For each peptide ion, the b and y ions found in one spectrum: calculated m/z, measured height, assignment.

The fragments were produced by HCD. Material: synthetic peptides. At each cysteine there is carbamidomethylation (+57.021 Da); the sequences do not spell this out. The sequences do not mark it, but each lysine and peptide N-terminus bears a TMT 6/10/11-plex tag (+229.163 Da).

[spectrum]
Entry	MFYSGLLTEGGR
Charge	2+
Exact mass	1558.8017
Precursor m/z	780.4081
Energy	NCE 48
m/z (Th) | relative abundance | Ion
---: | ---: | ---:
175.119 | 57 | y1
232.140 | 8 | y2
289.162 | 68 | y3
361.211 | 100 | b1
418.204 | 12 | y4
508.279 | 61 | b2
519.252 | 8 | y5
632.336 | 5 | y6
671.342 | 23 | b3
745.420 | 3 | y7
758.374 | 23 | b4
802.442 | 4 | y8
815.396 | 50 | b5
889.474 | 5 | y9
928.480 | 10 | b6
1052.537 | 4 | y10
1199.605 | 3 | y11

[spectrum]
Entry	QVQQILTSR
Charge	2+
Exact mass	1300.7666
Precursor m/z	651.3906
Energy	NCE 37
m/z (Th) | relative abundance | Ion
---: | ---: | ---:
175.119 | 47 | y1
262.151 | 11 | y2
358.229 | 65 | b1
363.199 | 10 | y3
457.297 | 36 | b2
476.283 | 10 | y4
585.356 | 50 | b3
589.367 | 12 | y5
713.414 | 100 | b4
717.425 | 17 | y6
826.498 | 55 | b5
845.484 | 29 | y7
939.582 | 22 | b6
944.552 | 55 | y8
1040.630 | 8 | b7

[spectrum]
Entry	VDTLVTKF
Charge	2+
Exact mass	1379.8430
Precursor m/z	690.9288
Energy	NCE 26
m/z (Th) | relative abundance | Ion
---: | ---: | ---:
329.239 | 62 | b1
444.266 | 84 | b2
523.344 | 14 | y2
545.313 | 14 | b3
608.389 | 100 | b7++
624.392 | 39 | y3
658.397 | 30 | b4
723.460 | 29 | y4
757.466 | 39 | b5
836.544 | 15 | y5
858.513 | 11 | b6
937.592 | 67 | y6
1052.619 | 44 | y7

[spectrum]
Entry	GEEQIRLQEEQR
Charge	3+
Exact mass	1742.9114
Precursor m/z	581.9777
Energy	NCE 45
m/z (Th) | relative abundance | Ion
---: | ---: | ---:
175.119 | 100 | y1
287.192 | 18 | b1
303.178 | 94 | y2
416.234 | 52 | b2
432.220 | 21 | y3
471.764 | 23 | b6++
479.757 | 2 | y7++
528.306 | 6 | b7++
536.299 | 2 | y8++
545.277 | 64 | b3
561.263 | 15 | y4
592.335 | 12 | b8++
600.328 | 5 | y9++
656.857 | 11 | b9++
664.849 | 4 | y10++
673.335 | 57 | b4
689.321 | 17 | y5
721.378 | 5 | b10++
785.407 | 12 | b11++
786.419 | 16 | b5
802.405 | 26 | y6
1183.663 | 2 | b8
1312.706 | 1 | b9

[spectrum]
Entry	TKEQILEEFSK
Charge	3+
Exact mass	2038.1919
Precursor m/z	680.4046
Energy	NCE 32
m/z (Th) | relative abundance | Ion
---: | ---: | ---:
305.692 | 2 | y3++
331.218 | 3 | b1
344.742 | 5 | b2++
376.276 | 18 | y1
409.263 | 29 | b3++
463.308 | 41 | y2
473.292 | 87 | b4++
529.834 | 100 | b5++
586.376 | 84 | b6++
610.376 | 48 | y3
650.897 | 84 | b7++
715.419 | 74 | b8++
739.419 | 49 | y4
788.953 | 24 | b9++
817.518 | 4 | b3
832.469 | 11 | b10++
854.998 | 8 | y10++
868.461 | 56 | y5
945.577 | 10 | b4
981.545 | 46 | y6
1058.661 | 7 | b5
1094.630 | 9 | y7
1171.745 | 5 | b6
1222.688 | 6 | y8
1300.788 | 3 | b7
1351.731 | 2 | y9
1429.830 | 3 | b8
1576.899 | 2 | b9

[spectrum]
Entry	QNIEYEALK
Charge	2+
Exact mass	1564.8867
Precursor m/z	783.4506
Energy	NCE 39
m/z (Th) | relative abundance | Ion
---: | ---: | ---:
358.229 | 92 | b1
376.276 | 100 | y1
472.272 | 85 | b2
489.360 | 33 | y2
560.397 | 40 | y3
585.356 | 29 | b3
689.440 | 16 | y4
714.398 | 47 | b4
852.503 | 19 | y5
877.462 | 16 | b5
981.545 | 12 | y6
1006.504 | 20 | b6
1077.541 | 9 | b7
1094.630 | 3 | y7
1190.625 | 2 | b8
1208.672 | 2 | y8

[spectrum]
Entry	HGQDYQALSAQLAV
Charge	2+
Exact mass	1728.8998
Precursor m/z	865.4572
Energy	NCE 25
m/z (Th) | relative abundance | Ion
---: | ---: | ---:
189.123 | 2 | y2
302.207 | 2 | y3
367.229 | 3 | b1
430.266 | 4 | y4
515.251 | 56 | b7++
552.309 | 2 | b3
571.793 | 36 | b8++
588.335 | 1 | y6
615.309 | 28 | b9++
650.828 | 10 | b10++
667.336 | 4 | b4
714.857 | 100 | b11++
771.399 | 62 | b12++
806.918 | 20 | b13++
830.399 | 4 | b5
958.458 | 9 | b6
1029.495 | 12 | b7
1142.579 | 19 | b8
1229.611 | 7 | b9
1300.648 | 10 | b10
1428.707 | 4 | b11

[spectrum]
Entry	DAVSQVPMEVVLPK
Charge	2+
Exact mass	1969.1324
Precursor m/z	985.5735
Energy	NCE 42
m/z (Th) | relative abundance | Ion
---: | ---: | ---:
345.197 | 40 | b1
376.276 | 31 | y1
416.234 | 51 | b2
473.328 | 100 | y2
515.303 | 41 | b3
586.413 | 13 | y3
602.335 | 33 | b4
685.481 | 3 | y4
730.393 | 60 | b5
829.462 | 28 | b6
1057.555 | 1 | b8
1141.685 | 1 | y8
1186.598 | 2 | b9

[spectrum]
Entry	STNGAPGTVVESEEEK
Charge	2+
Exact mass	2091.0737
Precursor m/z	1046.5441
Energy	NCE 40
m/z (Th) | relative abundance | Ion
---: | ---: | ---:
317.202 | 26 | b1
376.276 | 55 | y1
418.250 | 18 | b2
505.318 | 31 | y2
532.293 | 30 | b3
589.314 | 80 | b4
634.361 | 25 | y3
660.351 | 100 | b5
716.872 | 2 | y11++
757.404 | 3 | b6
763.404 | 11 | y4
814.426 | 6 | b7
850.436 | 33 | y5
915.473 | 17 | b8
979.478 | 22 | y6
1014.542 | 11 | b9
1078.547 | 22 | y7
1113.610 | 8 | b10
1177.615 | 9 | y8
1242.653 | 6 | b11
1278.663 | 6 | y9
1329.685 | 2 | b12
1335.684 | 5 | y10
1432.737 | 38 | y11
1458.727 | 2 | b13
1503.774 | 2 | y12
1560.795 | 3 | y13
1716.812 | 1 | b15

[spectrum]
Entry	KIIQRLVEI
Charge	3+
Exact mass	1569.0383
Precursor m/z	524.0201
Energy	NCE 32
m/z (Th) | relative abundance | Ion
---: | ---: | ---:
132.102 | 57 | y1
261.145 | 18 | y2
294.218 | 75 | b1++
350.760 | 100 | b2++
407.302 | 86 | b3++
471.331 | 96 | b4++
549.382 | 21 | b5++
605.924 | 11 | b6++
655.458 | 50 | b7++
719.979 | 57 | b8++
757.457 | 29 | y6
870.541 | 39 | y7
983.625 | 39 | y8